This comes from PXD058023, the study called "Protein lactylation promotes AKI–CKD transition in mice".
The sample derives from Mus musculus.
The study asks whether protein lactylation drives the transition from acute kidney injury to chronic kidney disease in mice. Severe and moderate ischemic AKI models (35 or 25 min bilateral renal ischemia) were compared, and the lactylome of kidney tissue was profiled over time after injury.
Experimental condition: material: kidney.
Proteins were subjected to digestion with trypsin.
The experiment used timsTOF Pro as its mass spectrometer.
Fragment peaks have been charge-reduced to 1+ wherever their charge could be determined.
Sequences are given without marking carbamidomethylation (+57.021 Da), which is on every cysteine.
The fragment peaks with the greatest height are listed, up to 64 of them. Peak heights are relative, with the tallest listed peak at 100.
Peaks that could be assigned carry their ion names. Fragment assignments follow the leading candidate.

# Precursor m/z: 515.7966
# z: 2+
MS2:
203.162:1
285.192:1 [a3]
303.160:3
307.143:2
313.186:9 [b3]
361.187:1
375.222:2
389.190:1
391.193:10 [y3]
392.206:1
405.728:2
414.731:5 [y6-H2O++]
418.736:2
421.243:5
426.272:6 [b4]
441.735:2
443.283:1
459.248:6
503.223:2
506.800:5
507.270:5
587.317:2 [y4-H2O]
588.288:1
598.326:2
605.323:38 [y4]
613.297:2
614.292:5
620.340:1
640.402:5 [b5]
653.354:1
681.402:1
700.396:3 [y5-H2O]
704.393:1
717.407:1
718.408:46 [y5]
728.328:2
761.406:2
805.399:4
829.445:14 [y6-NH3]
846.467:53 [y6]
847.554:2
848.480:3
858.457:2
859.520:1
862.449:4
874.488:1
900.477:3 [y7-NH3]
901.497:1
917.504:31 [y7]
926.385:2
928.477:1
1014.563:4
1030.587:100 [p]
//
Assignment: LAQLK(hib)SER
Reliability: 90%
Elemental formula: C44H79N13O15
Calculated monoisotopic mass: 1029.5819 Da
Error: -3.1 ppm
Intensity explained: 79%
Bond coverage: 5 of 7
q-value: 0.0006
From protein: Tether containing UBX domain for GLUT4 (Aspscr1, Q8VBT9)
Residues: 352-359
Protein's organism: Mus musculus